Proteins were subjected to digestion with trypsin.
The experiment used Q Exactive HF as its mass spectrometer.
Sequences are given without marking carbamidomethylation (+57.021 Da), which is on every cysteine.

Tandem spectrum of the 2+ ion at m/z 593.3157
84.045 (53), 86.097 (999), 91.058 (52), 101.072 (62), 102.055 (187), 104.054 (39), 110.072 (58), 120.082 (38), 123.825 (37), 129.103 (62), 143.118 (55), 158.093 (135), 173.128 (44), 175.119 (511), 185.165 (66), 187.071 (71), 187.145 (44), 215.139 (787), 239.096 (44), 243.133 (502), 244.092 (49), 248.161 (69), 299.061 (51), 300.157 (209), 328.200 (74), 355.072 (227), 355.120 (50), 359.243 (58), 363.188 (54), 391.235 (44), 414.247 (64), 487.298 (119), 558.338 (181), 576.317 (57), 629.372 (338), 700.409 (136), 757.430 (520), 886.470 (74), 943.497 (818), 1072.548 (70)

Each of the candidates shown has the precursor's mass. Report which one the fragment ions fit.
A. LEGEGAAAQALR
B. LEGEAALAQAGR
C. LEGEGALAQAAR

A - LEGEGAAAQALR. Ion types: b and y; matched: 12 for A, 7 for B and 9 for C.

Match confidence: firm
Assignments: 84.045 = Imm-E-H2O | 86.097 = Imm-L/I | 101.072 = Imm-Q | 102.055 = Imm-E | 158.093 = y1-NH3 | 175.119 = y1 | 187.071 = int EG | 215.139 = a2 | 243.133 = b2 | 244.092 = int GEG | 300.157 = b3 | 359.243 = y3 | 487.298 = y4 | 558.338 = y5 | 629.372 = y6 | 700.409 = y7 | 757.430 = y8 | 886.470 = y9 | 943.497 = y10 | 1072.548 = y11